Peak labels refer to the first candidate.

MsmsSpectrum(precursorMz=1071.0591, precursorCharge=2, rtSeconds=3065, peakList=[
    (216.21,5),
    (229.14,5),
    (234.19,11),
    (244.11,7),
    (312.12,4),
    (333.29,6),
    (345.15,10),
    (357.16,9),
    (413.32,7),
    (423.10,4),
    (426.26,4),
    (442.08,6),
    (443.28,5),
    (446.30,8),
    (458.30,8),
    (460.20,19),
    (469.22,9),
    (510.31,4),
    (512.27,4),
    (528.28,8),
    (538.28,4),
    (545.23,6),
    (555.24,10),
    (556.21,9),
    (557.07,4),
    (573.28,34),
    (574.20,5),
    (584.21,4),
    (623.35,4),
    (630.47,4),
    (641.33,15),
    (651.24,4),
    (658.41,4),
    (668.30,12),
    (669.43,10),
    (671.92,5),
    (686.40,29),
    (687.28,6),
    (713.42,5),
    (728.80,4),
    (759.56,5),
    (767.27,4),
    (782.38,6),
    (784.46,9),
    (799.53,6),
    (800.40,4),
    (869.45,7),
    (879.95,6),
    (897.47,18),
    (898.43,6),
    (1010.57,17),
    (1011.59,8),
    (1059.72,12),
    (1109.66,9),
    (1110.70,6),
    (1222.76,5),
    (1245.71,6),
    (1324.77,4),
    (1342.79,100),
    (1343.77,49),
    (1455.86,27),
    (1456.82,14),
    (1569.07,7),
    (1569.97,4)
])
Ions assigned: y2 +SK 234.19, y3 +V 333.29, y4 +L 446.30, y6 +AI 630.47, y7 +E 759.56, y10 +GQD 1059.72, y11 +W 1245.71, y11^2+ 623.35, y12 +P 1342.79, y12^2+ 671.92, y13 +L 1455.86, y14 +I 1569.07, b2 +ID 229.14, b5 +TNE 573.28, b6 +I 686.40, b7 +L 799.53, y2-H2O 216.21, y12-H2O 1324.77, y16-H2O^2+ 897.47, b3-H2O 312.12, b4-H2O 426.26, b5-H2O 555.24, b6-H2O 668.30, b7-NH3 782.38, a5 545.23, a6 658.41, b5 iso1 574.20, b6 iso1 687.28, b7 iso1 800.40, y12 iso1 1343.77, y13 iso1 1456.82, y14 iso1 1569.97
Sequences that fit:
#1 IDTNEILPWGQDEAILVSK | 0.99
Modified residues: none | Formula: C96H153N23O32 | Calculated monoisotopic mass: 2140.1052 Da | Mass error: -0.7 ppm | Explained intensity: 64% | Bonds covered: 11 of 18 | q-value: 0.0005 | Species: Ruminiclostridium cellulolyticum | Precursor neutral mass: 2140.104 Da

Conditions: Cell pellets lysed in SDS/DTT buffer at 60 °C, TCA/acetone precipitation, filter-aided sample preparation with Trypsin/LysC digestion; 2D-LC-MS/MS, label-free, on an Orbitrap instrument. Sample details: organism: Ruminiclostridium cellulolyticum + Desulfovibrio vulgaris + Methanospirillum hungatei + Methanosaeta concilii; strain: H10 + Hildenborough + JF-1 + GP6; material: cells (quad-culture cell pellet); medium: modified VM medium with 10 g/L cellulose. Enzymatic digestion was performed using trypsin. Fragmentation was carried out by HCD, with LTQ Orbitrap Elite as the instrument. Fragments were measured at unit resolution, so match them within 0.5 m/z.